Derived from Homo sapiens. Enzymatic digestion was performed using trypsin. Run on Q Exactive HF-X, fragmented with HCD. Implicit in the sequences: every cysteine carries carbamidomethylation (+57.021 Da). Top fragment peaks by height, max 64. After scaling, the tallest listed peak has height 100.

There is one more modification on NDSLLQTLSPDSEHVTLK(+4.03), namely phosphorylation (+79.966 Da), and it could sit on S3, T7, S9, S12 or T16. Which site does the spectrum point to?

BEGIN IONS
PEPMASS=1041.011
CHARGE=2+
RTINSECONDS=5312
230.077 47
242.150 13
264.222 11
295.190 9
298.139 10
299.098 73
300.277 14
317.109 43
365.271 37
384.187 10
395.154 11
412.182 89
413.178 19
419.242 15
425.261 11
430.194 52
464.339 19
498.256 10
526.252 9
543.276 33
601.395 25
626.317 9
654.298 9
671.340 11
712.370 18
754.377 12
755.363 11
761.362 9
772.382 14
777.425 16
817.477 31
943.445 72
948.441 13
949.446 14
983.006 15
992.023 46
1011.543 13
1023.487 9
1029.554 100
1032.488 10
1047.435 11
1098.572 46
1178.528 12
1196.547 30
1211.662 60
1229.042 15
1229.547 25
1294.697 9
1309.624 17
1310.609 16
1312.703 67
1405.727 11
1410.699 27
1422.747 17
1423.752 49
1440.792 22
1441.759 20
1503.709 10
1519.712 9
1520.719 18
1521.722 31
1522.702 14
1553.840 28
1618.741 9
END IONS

Agreement with b(7) at 772.382, y(10) at 1196.547 and y(11) at 1309.624 is found for S9 but not for T7. Looking at y(7) at 817.477 and y(9) at 1029.554, the match is with S9, not with S12. Ion(s) b(3) at 317.109, b(4) at 430.194 and b(5) at 543.276: match for S9, no match for S3. Modification site S9, peptide NDSLLQTLS(+79.97)PDSEHVTLK(+4.03).

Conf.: 0.99
Matched peaks: 230.077 b(2), 242.150 internal LQ, 264.222 y(2), 299.098 b(3)-H2O, 317.109 b(3), 365.271 y(3), 412.182 b(4)-H2O, 430.194 b(4), 464.339 y(4), 526.252 b(5)-NH3, 543.276 b(5), 601.395 y(5), 671.340 b(6), 754.377 b(7)-H2O, 755.363 b(7)-NH3, 761.362 y(13)-NH3++, 772.382 b(7), 777.425 y(14)-H3PO4++, 817.477 y(7), 992.023 p-H3PO4++, 1011.543 y(9)-H2O, 1029.554 y(9), 1032.488 p-NH3++, 1098.572 y(10)-H3PO4, 1178.528 y(10)-H2O, 1196.547 y(10), 1211.662 y(11)-H3PO4, 1309.624 y(11), 1312.703 y(12)-H3PO4, 1410.699 y(12), 1519.712 b(14)-H3PO4, 1520.719 y(13)-H2O, 1521.722 y(13)-NH3, 1553.840 y(14)-H3PO4